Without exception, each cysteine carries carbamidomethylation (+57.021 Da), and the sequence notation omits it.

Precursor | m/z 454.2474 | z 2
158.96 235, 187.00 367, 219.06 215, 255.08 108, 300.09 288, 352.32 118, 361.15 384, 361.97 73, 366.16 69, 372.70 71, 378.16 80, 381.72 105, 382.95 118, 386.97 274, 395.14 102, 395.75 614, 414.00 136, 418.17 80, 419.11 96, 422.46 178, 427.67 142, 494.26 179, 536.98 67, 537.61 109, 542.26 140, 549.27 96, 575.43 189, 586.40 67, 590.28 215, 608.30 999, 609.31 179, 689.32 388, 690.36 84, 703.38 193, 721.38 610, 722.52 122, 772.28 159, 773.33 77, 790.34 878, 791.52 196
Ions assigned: y2 +TV 219.06; y3 +F 366.16; y4 +K 494.26; y5 +N 608.30; y6 +L 721.38; y6++ 361.15; b2 +DA 187.00; b3 +L 300.09; b4 +N 414.00; b5 +K 542.26; b6 +F 689.32; b7 +T 790.34; b7++ 395.75; y5-H2O 590.28; y6-H2O 703.38; b7-H2O 772.28; a2 158.96; y5 isotope 609.31; b6 isotope 690.36; y6 isotope 722.52; b7 isotope 791.52
Plausible peptides:
1) DALNKFTV | 99%
Molecular formula: C41H66N10O13 | Calculated monoisotopic mass: 906.4811 Da | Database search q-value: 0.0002 | Source protein: Heat shock protein 104 (hsp104, O94641) | Residues: 162-169 | Species: Schizosaccharomyces pombe | Order taken from the database: D1-A2

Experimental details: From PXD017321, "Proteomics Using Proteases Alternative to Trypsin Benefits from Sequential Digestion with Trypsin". The origin of the sample is Schizosaccharomyces pombe OY26. The sample: strain: oy26; material: whole cell lysate; extract: in-gel digest with AspN. Cleaved with Asp-N. Fragmentation by CID; spectra measured on LTQ Orbitrap Elite. MS2 resolution: low (0.5 m/z tolerance).